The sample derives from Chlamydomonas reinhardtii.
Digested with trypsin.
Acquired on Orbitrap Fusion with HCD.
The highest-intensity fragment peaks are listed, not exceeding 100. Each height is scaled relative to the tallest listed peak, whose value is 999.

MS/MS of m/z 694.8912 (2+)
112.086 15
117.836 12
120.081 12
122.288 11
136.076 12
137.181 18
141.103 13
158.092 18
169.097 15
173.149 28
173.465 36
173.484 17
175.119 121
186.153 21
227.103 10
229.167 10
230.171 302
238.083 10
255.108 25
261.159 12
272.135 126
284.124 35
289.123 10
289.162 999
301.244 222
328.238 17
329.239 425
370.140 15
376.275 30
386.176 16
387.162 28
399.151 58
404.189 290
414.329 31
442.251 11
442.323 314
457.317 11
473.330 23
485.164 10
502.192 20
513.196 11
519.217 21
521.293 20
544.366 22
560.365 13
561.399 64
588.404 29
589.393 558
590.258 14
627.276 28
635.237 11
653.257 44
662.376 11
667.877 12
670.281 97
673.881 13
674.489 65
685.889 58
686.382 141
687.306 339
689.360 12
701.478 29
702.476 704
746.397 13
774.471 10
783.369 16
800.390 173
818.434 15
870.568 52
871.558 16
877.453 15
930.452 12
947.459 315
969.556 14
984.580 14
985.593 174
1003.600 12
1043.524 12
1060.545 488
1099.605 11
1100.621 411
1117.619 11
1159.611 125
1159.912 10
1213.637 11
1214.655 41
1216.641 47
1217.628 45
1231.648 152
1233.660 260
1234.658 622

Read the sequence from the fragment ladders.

Precursor m/z = 694.8912, charge = 2+, neutral mass = 1387.768 Da.

The y ions, taken from the C-terminus, build up from water plus a proton (19.018):
y1 175.119: +156.101 = R
y2 289.162: +114.043 = N
y3 404.189: +115.027 = D
y4 519.217: +115.028 = D
y5 590.258: +71.041 = A
y6 687.306: +97.048 = P
y7 800.390: +113.084 = L/I
y8 947.459: +147.069 = F
y9 1060.545: +113.086 = L/I
Last y ion to whole peptide (MH+): 328.23 = V with the terminal +229.16

b fragments, read from the N-terminus, starting with one proton (1.007):
b1 329.239: +328.232 = V with the terminal +229.16
b2 442.323: +113.084 = L/I
b3 589.393: +147.070 = F
b4 702.476: +113.083 = L/I
b6 870.568: +168.092 = a mass that would fit A + P
b7 985.593: +115.025 = D
b8 1100.621: +115.028 = D
b9 1214.655: +114.034 = N
From the final b ion to the whole peptide (MH+ minus water): 156.11 = R

The assignment is (tmt)-VLFLPADDNR, and calculation gives its mass as 1387.766 Da. The mass differences alone cannot distinguish L from I.

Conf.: 99%
Fragment matches:
175.119	y_1
289.162	y_2
404.189	y_3
519.217	y_4
590.258	y_5
687.306	y_6
800.390	y_7
947.459	y_8
1060.545	y_9
329.239	b_1
442.323	b_2
589.393	b_3
702.476	b_4
870.568	b_6
985.593	b_7
1100.621	b_8
1214.655	b_9
158.092	y_1-NH3
272.135	y_2-NH3
386.176	y_3-H2O
387.162	y_3-NH3
502.192	y_4-NH3
670.281	y_6-NH3
783.369	y_7-NH3
1043.524	y_9-NH3
301.244	a_1
414.329	a_2
561.399	a_3
685.889	precursor-H2O++
686.382	precursor-NH3++
141.103	int(PA-CO)
169.097	int(PA)
261.159	int(LF)
284.124	int(PAD)
399.151	int(PADD)
513.196	int(PADDN)
112.086	imm R-NH3
120.081	imm F
230.171	cleaved tag